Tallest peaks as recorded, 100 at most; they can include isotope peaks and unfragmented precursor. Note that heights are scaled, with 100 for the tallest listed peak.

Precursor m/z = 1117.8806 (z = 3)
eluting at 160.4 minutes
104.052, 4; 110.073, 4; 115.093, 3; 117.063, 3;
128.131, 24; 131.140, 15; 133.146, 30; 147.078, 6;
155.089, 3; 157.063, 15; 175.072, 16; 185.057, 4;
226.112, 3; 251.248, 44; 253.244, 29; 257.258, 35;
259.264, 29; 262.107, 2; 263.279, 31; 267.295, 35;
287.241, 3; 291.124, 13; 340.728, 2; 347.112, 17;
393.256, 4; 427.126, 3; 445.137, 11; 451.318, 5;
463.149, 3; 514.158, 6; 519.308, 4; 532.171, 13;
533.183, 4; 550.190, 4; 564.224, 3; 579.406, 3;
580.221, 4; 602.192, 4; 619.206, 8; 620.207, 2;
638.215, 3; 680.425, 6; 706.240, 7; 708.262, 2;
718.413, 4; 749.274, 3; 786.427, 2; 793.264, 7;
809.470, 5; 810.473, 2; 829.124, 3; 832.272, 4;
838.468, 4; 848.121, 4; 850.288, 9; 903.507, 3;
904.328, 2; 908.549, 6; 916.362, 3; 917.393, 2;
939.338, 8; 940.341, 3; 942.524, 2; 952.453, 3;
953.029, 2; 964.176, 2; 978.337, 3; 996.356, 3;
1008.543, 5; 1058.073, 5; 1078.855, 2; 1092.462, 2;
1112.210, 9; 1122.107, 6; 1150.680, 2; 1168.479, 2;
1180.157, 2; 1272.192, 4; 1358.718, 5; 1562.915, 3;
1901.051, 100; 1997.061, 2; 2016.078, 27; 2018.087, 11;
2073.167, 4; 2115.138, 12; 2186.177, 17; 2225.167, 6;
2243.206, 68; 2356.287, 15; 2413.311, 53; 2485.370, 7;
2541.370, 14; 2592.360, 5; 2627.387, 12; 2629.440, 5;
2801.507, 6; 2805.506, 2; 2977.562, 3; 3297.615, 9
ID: [Acetyl]-MDSSSSSSGAGLGAVDPQLQHFIEVETQK[TMTpro]
Estimated probability: 99%
Mods: acetylation on the N-terminus and a TMTpro tag on K29 | Calculated monoisotopic mass: 3350.6261 Da | Matched intensity: 57% | Bond coverage: 16 of 28 | Source protein: Mitochondrial import inner membrane translocase subunit (Timm8a, A0A3L7H2I1) | Position in protein: 1-29 | Measured neutral mass: 3350.620 Da
Labelled peaks: 104.05 Imm-M, 110.07 Imm-H, 128.13 reporter, 131.14 reporter, 133.15 reporter, 147.08 int. SS-CO, 157.06 int. SS-H2O, 175.07 int. SS, 445.14 b4-H2O, 451.32 y1, 463.15 b4, 532.17 b5-H2O, 550.19 b5, 619.21 b6-H2O, 620.21 b6-H2O isotope, 680.43 y3, 706.24 b7-H2O, 793.26 b8-H2O, 809.47 y4, 810.47 y4 isotope, 838.47 y11^2+, 850.29 b9-H2O, 908.55 y5, 939.34 b10, 940.34 b10 isotope, 942.52 y13-NH3^2+, 978.34 b11-H2O, 996.36 b11, 1008.54 y14^2+, 1058.07 y15^2+, 1112.21 p-NH3^3+, 1122.11 y17^2+, 1150.68 y7, 1901.05 y13, 2016.08 y14, 2115.14 y15, 2186.18 y16, 2225.17 y17-H2O, 2243.21 y17, 2356.29 y18, 2413.31 y19, 2541.37 y21

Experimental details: The sample derives from Cricetulus griseus. Conditions of this sample: run type: fraction series; strain: CHO-K1 GS; material: cells; extract: tryptic peptides, high pH reversed-phase fraction; fraction: fraction 2. Proteolytic enzyme: trypsin. The measurements were made on timsTOF Pro.